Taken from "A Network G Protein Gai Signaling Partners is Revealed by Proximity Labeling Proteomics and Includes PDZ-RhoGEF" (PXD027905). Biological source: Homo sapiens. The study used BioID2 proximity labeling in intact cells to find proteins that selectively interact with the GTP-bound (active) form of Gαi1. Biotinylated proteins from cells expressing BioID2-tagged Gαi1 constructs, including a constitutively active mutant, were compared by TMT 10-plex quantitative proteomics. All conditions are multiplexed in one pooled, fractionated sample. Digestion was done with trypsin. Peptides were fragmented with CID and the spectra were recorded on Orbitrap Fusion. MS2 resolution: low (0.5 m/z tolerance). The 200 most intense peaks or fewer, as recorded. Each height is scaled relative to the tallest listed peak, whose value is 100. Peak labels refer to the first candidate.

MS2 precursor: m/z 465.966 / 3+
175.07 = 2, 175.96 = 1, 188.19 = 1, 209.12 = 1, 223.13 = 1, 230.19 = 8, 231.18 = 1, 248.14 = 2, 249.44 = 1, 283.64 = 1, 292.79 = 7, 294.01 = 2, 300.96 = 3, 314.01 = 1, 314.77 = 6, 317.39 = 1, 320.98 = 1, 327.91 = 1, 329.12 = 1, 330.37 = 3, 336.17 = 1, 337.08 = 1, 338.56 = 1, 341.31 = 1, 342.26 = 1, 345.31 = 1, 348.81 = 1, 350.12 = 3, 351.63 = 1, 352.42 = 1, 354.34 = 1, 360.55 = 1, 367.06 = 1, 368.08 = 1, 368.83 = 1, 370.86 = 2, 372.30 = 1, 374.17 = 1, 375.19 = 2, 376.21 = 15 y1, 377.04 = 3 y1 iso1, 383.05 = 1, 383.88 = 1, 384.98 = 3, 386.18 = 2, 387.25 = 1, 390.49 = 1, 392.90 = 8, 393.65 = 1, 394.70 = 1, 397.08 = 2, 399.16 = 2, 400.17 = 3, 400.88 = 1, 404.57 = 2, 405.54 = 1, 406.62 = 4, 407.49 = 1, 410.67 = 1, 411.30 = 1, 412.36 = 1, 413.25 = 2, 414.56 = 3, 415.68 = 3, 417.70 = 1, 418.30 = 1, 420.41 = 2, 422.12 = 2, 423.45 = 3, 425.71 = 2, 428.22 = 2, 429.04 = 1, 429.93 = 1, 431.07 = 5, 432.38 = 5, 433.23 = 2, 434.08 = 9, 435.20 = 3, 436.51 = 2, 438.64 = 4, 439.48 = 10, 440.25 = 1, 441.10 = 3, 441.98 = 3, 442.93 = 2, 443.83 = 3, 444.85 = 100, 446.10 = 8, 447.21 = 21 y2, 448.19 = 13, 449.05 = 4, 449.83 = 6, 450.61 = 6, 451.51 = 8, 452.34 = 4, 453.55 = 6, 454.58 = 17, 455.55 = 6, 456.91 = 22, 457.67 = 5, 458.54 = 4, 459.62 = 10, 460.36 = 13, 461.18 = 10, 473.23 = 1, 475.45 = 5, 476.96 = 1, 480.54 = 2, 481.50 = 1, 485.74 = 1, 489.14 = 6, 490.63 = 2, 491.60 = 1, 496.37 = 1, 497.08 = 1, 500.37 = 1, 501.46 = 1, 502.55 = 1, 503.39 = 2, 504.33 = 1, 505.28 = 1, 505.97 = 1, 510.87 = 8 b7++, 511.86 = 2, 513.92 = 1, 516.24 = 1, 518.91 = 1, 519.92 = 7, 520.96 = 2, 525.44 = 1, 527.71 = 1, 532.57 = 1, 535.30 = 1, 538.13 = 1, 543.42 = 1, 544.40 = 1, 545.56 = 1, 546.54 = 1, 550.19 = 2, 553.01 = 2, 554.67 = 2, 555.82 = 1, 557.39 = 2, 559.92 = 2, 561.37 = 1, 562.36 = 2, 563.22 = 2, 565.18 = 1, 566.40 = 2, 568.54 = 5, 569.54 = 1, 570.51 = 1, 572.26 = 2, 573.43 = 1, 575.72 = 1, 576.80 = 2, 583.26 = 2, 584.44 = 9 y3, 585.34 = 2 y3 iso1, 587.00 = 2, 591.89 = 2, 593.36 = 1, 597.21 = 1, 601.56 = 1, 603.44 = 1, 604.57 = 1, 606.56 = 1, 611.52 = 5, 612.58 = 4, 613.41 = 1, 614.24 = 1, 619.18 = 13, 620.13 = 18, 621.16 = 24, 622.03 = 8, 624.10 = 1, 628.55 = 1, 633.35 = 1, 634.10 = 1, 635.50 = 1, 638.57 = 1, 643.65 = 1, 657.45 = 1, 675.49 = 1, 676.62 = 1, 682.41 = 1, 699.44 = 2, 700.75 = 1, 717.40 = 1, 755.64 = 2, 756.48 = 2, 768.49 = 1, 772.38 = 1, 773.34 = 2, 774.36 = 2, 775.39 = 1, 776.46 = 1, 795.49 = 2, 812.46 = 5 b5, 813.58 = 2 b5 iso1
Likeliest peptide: (tmt)-RIEALHAK(tmt) (0.99)
Matched intensity: 9%
Cleavages seen: 3 of 7
Stretches of unproven order: R1-L5